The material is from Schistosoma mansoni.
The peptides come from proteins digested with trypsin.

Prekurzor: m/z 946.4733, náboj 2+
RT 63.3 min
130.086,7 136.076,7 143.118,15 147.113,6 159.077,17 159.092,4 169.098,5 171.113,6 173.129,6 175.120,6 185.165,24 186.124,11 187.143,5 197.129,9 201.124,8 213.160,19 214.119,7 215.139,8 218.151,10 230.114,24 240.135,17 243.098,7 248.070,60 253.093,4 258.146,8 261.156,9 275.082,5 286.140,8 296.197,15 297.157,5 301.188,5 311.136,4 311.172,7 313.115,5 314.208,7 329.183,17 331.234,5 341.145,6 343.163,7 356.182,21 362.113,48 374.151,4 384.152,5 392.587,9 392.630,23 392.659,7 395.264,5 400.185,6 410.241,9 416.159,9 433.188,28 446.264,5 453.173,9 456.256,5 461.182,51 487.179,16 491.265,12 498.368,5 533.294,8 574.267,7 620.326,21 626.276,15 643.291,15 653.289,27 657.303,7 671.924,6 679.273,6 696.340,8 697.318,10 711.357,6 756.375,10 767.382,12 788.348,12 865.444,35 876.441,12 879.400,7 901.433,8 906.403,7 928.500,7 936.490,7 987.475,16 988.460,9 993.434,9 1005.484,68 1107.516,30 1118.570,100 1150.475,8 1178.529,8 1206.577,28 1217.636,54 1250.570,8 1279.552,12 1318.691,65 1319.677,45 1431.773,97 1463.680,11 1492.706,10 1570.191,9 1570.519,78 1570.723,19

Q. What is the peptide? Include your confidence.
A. SC[+57.0215]NVLTVIEQQSSDIAK
Assignment confidence: 0.99
Other candidates: n/a

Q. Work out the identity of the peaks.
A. 130.086 -> y1-NH3 | 147.113 -> y1 | 185.165 -> int(VL-CO) | 186.124 -> int(NV-CO) | 187.143 -> int(LT-CO) | 197.129 -> int(LT-H2O) | 201.124 -> y2-NH3 | 213.160 -> int(VL) | 214.119 -> int(NV) | 215.139 -> int(LT) | 218.151 -> y2 | 248.070 -> b2 | 275.082 -> int(C[+57.0215]N) | 314.208 -> y3-NH3 | 331.234 -> y3 | 362.113 -> b3 | 374.151 -> int(C[+57.0215]NV) | 433.188 -> a4 | 446.264 -> y4 | 461.182 -> b4 | 533.294 -> y5 | 574.267 -> b5 | 620.326 -> y6 | 657.303 -> b6-H2O | 756.375 -> b7-H2O | 876.441 -> y8 | 987.475 -> y9-H2O | 988.460 -> y9-NH3 | 1005.484 -> y9 | 1118.570 -> y10 | 1217.636 -> y11 | 1318.691 -> y12 | 1431.773 -> y13

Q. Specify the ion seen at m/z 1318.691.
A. The peak at m/z 1318.691 is assigned to y12, which represents the last 12 residues (TVIEQQSSDIAK), charge 1+.

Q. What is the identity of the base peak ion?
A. m/z 1118.570 is y10: the last 10 residues (IEQQSSDIAK), charge 1+.

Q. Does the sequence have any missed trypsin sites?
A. No missed sites.

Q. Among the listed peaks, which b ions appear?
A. b2, b3, b4 and b5.